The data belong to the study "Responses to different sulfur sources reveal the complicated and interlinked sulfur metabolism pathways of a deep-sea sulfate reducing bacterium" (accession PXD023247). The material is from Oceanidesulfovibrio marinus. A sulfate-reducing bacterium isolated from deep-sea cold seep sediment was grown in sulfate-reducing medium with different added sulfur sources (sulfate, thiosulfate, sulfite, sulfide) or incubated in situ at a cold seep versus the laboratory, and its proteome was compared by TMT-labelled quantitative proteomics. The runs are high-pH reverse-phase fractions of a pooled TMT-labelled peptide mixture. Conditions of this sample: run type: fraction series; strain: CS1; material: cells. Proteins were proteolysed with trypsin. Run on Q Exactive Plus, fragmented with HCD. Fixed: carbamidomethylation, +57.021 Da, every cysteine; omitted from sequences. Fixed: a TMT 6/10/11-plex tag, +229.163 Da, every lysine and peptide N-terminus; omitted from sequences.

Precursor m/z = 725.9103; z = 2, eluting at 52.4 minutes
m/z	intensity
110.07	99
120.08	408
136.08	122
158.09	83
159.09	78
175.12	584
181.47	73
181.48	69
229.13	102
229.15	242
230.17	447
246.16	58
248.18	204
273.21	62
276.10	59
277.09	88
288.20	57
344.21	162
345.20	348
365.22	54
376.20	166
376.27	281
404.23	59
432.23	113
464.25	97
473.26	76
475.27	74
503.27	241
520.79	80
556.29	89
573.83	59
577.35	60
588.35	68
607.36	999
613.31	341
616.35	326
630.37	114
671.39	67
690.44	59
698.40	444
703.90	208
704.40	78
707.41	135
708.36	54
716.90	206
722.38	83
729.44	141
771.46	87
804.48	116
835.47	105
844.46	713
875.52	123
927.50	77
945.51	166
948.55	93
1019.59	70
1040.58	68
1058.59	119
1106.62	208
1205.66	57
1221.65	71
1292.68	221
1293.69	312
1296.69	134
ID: DSAILDTLFAR
Probability correct: 0.99
Modified residues: only the fixed ones | Elemental formula: C62[13C]4H108N15[15N]O20 | Calculated mass: 1449.8030 Da | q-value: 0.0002 | Precursor neutral mass: 1449.806 Da | Order taken from the database: none
Interpreted peaks: 120.08 F immonium; 158.09 y1-NH3; 175.12 y1; 229.13 y2-NH3; 230.17 intact tag; 246.16 y2; 345.20 b1; 376.20 y3-NH3; 404.23 a2; 432.23 b2; 475.27 a3; 503.27 b3; 588.35 a4; 607.36 y5; 616.35 b4; 716.90 prec-H2O²⁺; 722.38 y6; 729.44 b5; 835.47 y7; 844.46 b6; 927.50 b7-H2O; 945.51 b7; 948.55 y8; 1019.59 y9; 1040.58 b8-H2O; 1058.59 b8; 1106.62 y10; 1205.66 b9